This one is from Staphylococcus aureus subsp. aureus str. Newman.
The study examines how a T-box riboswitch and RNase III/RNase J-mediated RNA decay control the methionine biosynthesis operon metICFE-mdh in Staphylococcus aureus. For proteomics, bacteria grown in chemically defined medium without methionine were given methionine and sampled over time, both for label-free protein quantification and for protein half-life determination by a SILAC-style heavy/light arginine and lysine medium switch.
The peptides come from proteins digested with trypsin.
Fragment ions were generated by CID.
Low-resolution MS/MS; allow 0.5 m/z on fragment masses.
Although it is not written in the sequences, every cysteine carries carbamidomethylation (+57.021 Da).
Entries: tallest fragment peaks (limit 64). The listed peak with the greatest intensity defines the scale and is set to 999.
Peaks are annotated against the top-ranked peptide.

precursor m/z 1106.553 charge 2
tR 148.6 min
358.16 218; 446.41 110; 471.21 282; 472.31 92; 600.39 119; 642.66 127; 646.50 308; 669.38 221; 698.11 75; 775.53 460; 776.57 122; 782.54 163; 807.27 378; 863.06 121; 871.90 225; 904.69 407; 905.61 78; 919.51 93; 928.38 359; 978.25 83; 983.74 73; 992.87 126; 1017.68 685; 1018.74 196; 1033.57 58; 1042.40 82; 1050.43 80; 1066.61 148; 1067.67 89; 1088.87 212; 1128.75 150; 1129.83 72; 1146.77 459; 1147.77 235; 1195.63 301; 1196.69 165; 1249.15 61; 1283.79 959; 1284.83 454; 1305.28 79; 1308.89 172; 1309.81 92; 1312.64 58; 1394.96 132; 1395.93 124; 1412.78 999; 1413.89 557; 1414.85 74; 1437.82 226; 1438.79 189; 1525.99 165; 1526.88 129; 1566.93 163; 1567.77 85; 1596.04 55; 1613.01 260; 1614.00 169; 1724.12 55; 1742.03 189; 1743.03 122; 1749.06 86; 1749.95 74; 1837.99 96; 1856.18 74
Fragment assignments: b(3) = 358.16 | y(4) = 446.41 | b(5) = 600.39 | y(11)^2+ = 642.66 | y(6) = 646.50 | b(6)-H2O = 669.38 | y(12)-H2O^2+ = 698.11 | y(7) = 775.53 | y(7) M+1 = 776.57 | b(7)-H2O = 782.54 | y(14)^2+ = 807.27 | y(15)^2+ = 871.90 | y(8) = 904.69 | y(8) M+1 = 905.61 | y(16)^2+ = 928.38 | y(17)-H2O^2+ = 983.74 | y(17)^2+ = 992.87 | y(9) = 1017.68 | y(9) M+1 = 1018.74 | y(18)^2+ = 1042.40 | b(9) = 1066.61 | b(9) M+1 = 1067.67 | y(10)-H2O = 1128.75 | y(10)-H2O M+1 = 1129.83 | y(10) = 1146.77 | y(10) M+1 = 1147.77 | b(10) = 1195.63 | b(10) M+1 = 1196.69 | y(11) = 1283.79 | y(11) M+1 = 1284.83 | b(11) = 1308.89 | b(11) M+1 = 1309.81 | y(12) = 1412.78 | y(12) M+1 = 1413.89 | b(12) = 1437.82 | b(12) M+1 = 1438.79 | y(13) = 1525.99 | y(13) M+1 = 1526.88 | b(13) = 1566.93 | b(13) M+1 = 1567.77 | y(14)-NH3 = 1596.04 | y(14) = 1613.01 | y(14) M+1 = 1614.00 | y(15)-H2O = 1724.12 | y(15) = 1742.03 | y(15) M+1 = 1743.03 | b(16) = 1837.99
Suggested sequence: [Acetyl]-SVEIESIEHELEESIASLR, very strong
Mods: acetylation on the N-terminus
Molecular formula: C94H154N24O37
Theoretical neutral mass: 2211.0907 Da
Explained intensity: 86%
Bonds covered: 15 of 18
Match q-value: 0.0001
Protein's organism: Staphylococcus aureus
Order not fixed by the main ion series: S14-I15, S17-R19